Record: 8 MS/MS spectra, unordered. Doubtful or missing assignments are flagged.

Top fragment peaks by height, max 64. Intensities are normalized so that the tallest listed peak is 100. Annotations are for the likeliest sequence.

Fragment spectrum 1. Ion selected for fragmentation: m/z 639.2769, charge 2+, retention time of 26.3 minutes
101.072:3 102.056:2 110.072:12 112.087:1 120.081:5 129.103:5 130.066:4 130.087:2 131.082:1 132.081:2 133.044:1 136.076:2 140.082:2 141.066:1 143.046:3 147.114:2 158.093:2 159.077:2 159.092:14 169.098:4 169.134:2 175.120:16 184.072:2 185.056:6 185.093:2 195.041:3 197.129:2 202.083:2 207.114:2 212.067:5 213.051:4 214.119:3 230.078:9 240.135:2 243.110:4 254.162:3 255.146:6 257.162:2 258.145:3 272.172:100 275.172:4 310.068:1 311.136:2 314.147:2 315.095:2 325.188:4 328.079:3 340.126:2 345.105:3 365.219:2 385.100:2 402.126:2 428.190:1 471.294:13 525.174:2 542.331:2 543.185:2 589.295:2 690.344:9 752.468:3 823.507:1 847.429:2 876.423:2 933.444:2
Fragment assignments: 112.087 [imm. R-NH3], 158.093 [y1-NH3], 159.092 [imm. W], 175.120 [y1], 202.083 [a2], 212.067 [b2-H2O], 213.051 [b2-NH3], 230.078 [b2], 254.162 [y2-H2O], 255.146 [y2-NH3], 272.172 [y2], 328.079 [b3-NH3], 345.105 [b3], 385.100 [b4-NH3], 402.126 [b4], 589.295 [y5], 690.344 [y6], 876.423 [y7], 933.444 [y8]
ID: DNDGWTTTDPR (99%)
Intensity explained: 59%
Protein: Fibrinogen beta chain (FGB, F6PH38)

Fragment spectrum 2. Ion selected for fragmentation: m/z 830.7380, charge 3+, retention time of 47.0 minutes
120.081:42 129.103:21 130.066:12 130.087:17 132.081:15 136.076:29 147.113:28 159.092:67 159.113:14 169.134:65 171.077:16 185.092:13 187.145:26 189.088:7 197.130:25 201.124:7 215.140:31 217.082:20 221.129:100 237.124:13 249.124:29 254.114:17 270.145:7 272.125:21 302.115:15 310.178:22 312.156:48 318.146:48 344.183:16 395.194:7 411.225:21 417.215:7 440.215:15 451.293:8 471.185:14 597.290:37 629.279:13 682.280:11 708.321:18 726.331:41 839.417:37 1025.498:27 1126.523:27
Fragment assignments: 120.081 [imm. F], 129.103 [y1-H2O], 130.087 [y1-NH3], 136.076 [imm. Y], 147.113 [y1], 159.092 [imm. W], 169.134 [int(PV-CO)], 171.077 [int(TS-H2O)], 187.145 [int(TL-CO)], 189.088 [int(TS)], 197.130 [int(PV)], 201.124 [int(VT)], 215.140 [int(TL)], 217.082 [int(DT)], 221.129 [a2], 249.124 [b2], 302.115 [int(DW)], 310.178 [y2], 312.156 [int(PVD)], 318.146 [b3-H2O], 411.225 [y3], 417.215 [b4-H2O], 597.290 [y5], 629.279 [int(PVDTTD)], 708.321 [y6-H2O], 726.331 [y6], 839.417 [y7], 1025.498 [y8]
ID: TFSVTSTLPVDTTDWIEGETYK (90%)
Intensity explained: 80%
Protein: Immunoglobulin heavy constant epsilon (IGHE, A0A9L0S2W4)

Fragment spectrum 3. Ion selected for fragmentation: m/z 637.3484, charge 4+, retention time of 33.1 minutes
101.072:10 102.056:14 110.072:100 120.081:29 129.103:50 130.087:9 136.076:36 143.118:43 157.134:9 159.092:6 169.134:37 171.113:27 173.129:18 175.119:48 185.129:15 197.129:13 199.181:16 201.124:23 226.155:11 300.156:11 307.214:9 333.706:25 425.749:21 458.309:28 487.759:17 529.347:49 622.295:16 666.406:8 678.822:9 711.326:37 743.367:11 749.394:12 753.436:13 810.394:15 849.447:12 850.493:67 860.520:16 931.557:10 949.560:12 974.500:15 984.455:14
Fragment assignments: 102.056 [imm. E], 110.072 [imm. H], 136.076 [imm. Y], 143.118 [int(VA-CO)], 157.134 [int(LA-CO)], 169.134 [int(PV-CO)], 171.113 [int(VA)], 175.119 [y1], 185.129 [int(LA)], 197.129 [int(PV)], 226.155 [b2], 307.214 [b3-H2O], 333.706 [y6^2], 425.749 [y8^2], 458.309 [y4], 529.347 [y5], 666.406 [y6], 753.436 [y7], 850.493 [y8], 931.557 [y9-H2O], 949.560 [y9]
ID: KPVEEYKEC[+57.0215]HLALVPSHAIVAR (90%)
Intensity explained: 63%
Protein: Transferrin (TF, F6PKE1)

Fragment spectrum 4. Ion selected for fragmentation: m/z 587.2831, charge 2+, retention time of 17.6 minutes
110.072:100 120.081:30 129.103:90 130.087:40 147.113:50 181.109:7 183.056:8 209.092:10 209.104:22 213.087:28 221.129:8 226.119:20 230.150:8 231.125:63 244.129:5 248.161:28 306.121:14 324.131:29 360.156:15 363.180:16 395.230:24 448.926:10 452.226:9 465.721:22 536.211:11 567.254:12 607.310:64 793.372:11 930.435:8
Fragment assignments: 110.072 [imm. H], 120.081 [imm. F], 129.103 [y1-H2O], 130.087 [y1-NH3], 147.113 [y1], 181.109 [int(HA-CO)], 209.104 [int(HA)], 213.087 [int(DP)], 226.119 [b2-H2O], 230.150 [y2-H2O], 244.129 [b2], 248.161 [y2], 324.131 [int(HAD)], 360.156 [int(PDF)], 363.180 [b3-H2O], 395.230 [y3], 452.226 [b4], 465.721 [y8^2], 567.254 [b5], 607.310 [y5], 793.372 [y7], 930.435 [y8]
ID: DKHADPDFTK (99%)
Intensity explained: 84%
Protein: Inter-alpha-trypsin inhibitor heavy chain 2 (ITIH2, F7DAF6)

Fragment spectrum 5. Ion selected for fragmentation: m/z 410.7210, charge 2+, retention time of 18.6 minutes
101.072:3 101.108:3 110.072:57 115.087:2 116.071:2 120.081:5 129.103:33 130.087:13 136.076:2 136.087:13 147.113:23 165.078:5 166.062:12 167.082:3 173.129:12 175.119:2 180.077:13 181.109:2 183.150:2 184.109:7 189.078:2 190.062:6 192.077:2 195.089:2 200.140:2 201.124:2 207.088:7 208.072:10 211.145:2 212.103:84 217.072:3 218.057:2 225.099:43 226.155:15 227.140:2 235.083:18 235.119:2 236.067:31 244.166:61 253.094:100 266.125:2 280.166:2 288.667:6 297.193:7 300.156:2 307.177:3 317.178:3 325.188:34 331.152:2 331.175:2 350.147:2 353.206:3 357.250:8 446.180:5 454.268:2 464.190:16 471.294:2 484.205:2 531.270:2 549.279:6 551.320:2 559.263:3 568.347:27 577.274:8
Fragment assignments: none made
ID: unassigned

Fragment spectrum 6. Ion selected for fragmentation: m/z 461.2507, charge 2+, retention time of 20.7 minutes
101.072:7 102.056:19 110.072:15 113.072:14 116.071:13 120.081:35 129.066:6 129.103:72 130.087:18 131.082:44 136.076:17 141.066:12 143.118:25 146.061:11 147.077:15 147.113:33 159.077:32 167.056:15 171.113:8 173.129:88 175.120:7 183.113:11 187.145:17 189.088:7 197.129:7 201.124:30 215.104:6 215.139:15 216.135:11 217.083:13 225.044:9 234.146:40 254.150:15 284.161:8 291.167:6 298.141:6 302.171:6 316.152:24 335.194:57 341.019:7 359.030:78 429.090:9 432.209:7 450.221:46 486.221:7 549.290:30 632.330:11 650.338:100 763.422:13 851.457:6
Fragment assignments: none made
ID: unknown

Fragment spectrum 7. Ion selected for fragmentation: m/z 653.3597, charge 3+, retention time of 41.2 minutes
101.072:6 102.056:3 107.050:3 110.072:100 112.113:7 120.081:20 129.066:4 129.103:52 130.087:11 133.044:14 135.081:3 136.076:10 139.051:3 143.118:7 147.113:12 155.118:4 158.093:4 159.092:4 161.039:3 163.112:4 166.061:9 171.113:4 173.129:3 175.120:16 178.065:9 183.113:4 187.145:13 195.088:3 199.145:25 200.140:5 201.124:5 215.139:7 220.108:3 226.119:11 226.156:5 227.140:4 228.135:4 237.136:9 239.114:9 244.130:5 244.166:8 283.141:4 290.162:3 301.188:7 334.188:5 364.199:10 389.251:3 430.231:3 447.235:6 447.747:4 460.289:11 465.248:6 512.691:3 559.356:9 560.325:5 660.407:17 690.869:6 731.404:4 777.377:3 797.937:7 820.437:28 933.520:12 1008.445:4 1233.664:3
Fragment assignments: none made
ID: unassigned

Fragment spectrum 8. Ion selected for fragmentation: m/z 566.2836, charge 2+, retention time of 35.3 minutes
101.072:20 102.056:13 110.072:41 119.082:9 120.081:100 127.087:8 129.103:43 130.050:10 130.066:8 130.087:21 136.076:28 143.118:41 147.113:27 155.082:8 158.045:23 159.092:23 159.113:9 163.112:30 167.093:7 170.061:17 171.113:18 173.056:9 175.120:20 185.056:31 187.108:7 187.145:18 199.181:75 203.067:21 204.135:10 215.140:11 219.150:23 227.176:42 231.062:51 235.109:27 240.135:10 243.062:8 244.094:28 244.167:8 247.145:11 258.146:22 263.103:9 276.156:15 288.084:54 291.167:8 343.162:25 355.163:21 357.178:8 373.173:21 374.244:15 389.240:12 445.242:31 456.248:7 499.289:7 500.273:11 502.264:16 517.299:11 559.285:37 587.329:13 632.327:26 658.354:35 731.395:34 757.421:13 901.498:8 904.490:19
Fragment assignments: none made
ID: none found

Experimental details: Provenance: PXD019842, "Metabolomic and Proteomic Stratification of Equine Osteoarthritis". Taxonomy: Equus caballus. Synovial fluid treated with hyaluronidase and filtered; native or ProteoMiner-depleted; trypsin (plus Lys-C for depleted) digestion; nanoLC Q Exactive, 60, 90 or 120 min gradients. Enzyme: trypsin. Run on Q Exactive.